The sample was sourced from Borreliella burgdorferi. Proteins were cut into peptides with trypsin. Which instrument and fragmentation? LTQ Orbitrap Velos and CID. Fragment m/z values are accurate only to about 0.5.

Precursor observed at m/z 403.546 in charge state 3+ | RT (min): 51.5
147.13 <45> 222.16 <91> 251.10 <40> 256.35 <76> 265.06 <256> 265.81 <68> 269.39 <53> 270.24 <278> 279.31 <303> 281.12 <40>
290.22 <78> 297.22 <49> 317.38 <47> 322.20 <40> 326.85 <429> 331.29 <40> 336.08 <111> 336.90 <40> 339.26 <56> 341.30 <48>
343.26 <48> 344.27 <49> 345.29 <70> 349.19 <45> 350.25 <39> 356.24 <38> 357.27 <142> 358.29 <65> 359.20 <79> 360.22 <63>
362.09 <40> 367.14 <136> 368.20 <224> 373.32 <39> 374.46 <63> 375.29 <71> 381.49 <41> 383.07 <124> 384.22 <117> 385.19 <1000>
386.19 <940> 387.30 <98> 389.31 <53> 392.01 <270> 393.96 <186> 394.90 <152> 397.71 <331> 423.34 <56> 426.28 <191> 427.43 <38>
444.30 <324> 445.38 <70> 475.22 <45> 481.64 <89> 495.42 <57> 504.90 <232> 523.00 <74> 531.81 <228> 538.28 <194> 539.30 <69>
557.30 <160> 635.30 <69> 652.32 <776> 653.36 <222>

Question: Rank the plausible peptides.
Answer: RAESLNDYLK 0.99

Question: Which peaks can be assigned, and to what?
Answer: y1 147.13, b5²⁺ 279.31, y5²⁺ 326.85, b6²⁺ 336.08, b3 357.27, y6²⁺ 383.07, b7²⁺ 393.96, precursor-H2O³⁺ 397.71, y3 423.34, b4 444.30, b4 iso1 445.38, b8²⁺ 475.22, b9²⁺ 531.81, y4 538.28, b5 557.30, y5 652.32

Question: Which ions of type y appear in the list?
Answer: y1, y3, y4, y5 and y6.

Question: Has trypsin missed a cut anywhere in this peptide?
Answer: 1 left uncut: after R1.